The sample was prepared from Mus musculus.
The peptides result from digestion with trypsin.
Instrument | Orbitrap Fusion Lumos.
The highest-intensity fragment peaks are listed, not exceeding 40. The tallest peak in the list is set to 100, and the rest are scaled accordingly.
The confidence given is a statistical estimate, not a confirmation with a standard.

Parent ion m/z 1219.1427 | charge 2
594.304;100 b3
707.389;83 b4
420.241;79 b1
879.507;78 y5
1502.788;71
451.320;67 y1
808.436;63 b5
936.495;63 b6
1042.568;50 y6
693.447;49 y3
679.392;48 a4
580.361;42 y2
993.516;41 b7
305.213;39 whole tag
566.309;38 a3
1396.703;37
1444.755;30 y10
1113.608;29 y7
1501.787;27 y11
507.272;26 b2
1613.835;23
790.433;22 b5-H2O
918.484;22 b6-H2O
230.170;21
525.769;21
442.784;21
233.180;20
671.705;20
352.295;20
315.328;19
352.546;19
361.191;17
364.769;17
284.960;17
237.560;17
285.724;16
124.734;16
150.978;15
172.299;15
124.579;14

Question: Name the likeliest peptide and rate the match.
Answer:
  (+304.21)-DSSITQGPSFAYGELEK(+304.21): high